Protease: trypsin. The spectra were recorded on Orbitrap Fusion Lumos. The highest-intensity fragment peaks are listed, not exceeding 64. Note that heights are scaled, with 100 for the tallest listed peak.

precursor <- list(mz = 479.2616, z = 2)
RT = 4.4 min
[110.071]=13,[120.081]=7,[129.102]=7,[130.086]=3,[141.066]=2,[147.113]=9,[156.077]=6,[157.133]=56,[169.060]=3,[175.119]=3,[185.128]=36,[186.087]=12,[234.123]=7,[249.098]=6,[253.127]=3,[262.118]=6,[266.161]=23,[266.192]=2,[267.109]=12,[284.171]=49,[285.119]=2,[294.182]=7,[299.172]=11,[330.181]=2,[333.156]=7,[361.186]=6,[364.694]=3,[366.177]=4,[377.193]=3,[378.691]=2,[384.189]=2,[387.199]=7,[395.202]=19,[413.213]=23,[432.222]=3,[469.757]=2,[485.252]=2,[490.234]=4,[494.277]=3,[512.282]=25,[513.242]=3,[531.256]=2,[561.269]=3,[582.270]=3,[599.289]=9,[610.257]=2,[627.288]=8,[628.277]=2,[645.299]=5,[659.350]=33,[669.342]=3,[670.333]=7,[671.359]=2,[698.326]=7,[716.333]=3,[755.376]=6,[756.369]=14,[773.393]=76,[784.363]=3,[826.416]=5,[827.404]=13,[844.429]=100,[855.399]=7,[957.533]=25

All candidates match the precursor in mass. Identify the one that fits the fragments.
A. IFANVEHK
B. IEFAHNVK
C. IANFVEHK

C
Matched b and y ions by option: 5 for A, 2 for B and 11 for C.

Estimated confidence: 0.99
Peak assignments: 844.43 is y7; 773.39 is y6; 157.13 is a2; 284.17 is y2; 185.13 is b2; 659.35 is y5; 512.28 is y4; 266.16 is y2-H2O; 413.21 is y3; 395.20 is y3-H2O; 756.37 is y6-NH3; 110.07 is Imm-H; 827.40 is y7-NH3; 186.09 is int. AN; 267.11 is int. EH; 299.17 is b3; 147.11 is y1; 234.12 is int. NF-CO; 387.20 is y6²⁺; 333.16 is int. ANF; 129.10 is y1-H2O; 120.08 is Imm-F; 755.38 is y6-H2O; 262.12 is int. NF; 361.19 is int. NFV; 249.10 is int. EH-H2O; 826.42 is y7-H2O; 366.18 is int. VEH; 432.22 is int. ANFV; 130.09 is y1-NH3; 513.24 is int. FVEH; 378.69 is y6-NH3²⁺; 330.18 is y5²⁺